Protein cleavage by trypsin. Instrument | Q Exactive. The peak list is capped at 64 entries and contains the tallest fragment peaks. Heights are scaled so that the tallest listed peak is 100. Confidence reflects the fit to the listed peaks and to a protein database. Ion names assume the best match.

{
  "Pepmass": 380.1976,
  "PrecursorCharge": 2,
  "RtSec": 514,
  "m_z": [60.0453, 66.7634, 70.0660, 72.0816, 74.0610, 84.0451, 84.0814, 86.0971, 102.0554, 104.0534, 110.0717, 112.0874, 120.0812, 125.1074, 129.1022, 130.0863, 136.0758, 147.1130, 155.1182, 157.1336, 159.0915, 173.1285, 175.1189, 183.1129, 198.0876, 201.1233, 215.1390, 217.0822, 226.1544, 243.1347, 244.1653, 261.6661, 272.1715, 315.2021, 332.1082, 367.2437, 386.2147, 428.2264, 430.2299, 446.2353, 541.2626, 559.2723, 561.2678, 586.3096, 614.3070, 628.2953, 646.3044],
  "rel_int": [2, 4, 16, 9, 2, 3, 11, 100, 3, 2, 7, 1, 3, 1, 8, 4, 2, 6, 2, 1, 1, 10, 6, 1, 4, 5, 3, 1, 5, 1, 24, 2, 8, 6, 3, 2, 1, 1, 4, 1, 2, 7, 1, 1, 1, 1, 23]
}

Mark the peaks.
y1+ = 147.1130, y2+ = 244.1653, y3+ = 315.2021, y4+ = 430.2299, y5+ = 559.2723, y6+ = 646.3044, b2+ = 201.1233, y1-H2O+ = 129.1022, y1-NH3+ = 130.0863, y2-H2O+ = 226.1544, y5-H2O+ = 541.2626, y6-H2O+ = 628.2953, b2-H2O+ = 183.1129, a2+ = 173.1285, int SE = 217.0822, int SED = 332.1082, imm(S) = 60.0453, imm(P) = 70.0660, imm(E-H2O) = 84.0451, imm(K-NH3) = 84.0814, imm(L/I) = 86.0971, imm(E) = 102.0554

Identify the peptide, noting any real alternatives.
LSEDAPK
Posterior probability: 99%

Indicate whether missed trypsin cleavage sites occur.
It has none.

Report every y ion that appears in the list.
y1, y2, y3, y4, y5 and y6.

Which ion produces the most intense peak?
m/z 86.0971 represents imm(L/I), namely the immonium ion of leucine or isoleucine.

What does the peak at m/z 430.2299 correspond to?
The ion observed at m/z 430.2299 is y4+. It represents the last 4 residues (DAPK), charge 1+.